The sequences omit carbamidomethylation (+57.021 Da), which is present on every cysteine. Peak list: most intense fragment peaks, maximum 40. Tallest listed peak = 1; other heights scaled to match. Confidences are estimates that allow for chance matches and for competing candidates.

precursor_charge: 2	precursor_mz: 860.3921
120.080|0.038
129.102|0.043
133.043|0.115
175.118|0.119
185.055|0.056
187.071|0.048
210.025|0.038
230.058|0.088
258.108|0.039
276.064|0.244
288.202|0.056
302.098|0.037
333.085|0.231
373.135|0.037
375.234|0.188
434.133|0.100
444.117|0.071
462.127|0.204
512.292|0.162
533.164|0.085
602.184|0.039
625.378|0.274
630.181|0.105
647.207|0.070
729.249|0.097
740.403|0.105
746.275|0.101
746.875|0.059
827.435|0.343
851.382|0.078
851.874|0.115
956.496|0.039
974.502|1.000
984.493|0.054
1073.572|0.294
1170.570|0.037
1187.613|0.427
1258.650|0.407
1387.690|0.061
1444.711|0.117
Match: CDGEANVFSDLHSLR
Assignment confidence: almost certain, 99%
Competing matches: none close
Mods: only the fixed ones | Elemental formula: C71H110N22O26S | Theoretical neutral mass: 1718.7682 Da | Protein match: LINE-1 type transposase domain-containing protein 1 (L1td1, Q587J6) | Taxon: Mus musculus | Measured neutral mass: 1718.770 Da
What each peak is: 120.080 (F immonium), 133.043 (a1), 175.118 (y1), 187.071 (internal GE), 258.108 (internal GEA), 276.064 (b2), 288.202 (y2), 302.098 (internal DGE), 333.085 (b3), 373.135 (internal DGEA), 375.234 (y3), 434.133 (a4), 444.117 (b4-18), 462.127 (b4), 512.292 (y4), 533.164 (b5), 625.378 (y5), 630.181 (b6-17), 647.207 (b6), 729.249 (b7-17), 740.403 (y6), 746.275 (b7), 827.435 (y7), 851.382 (precursor-18^2), 851.874 (precursor-17^2), 956.496 (y8-18), 974.502 (y8), 1073.572 (y9), 1187.613 (y10), 1258.650 (y11), 1387.690 (y12), 1444.711 (y13)

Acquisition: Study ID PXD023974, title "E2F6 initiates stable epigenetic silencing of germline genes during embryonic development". Organism of origin: Mus musculus. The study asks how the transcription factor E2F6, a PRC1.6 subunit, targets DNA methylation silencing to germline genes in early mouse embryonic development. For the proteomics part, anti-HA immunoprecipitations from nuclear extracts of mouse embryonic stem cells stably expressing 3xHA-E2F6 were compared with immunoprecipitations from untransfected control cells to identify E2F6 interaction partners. Sample details: strain: E14TG2a embryonic stem cells; material: nuclear extract; genotype: control (no tagged E2F6); treatment: anti-HA immunoprecipitation. Acquisition instrument: Q Exactive Plus.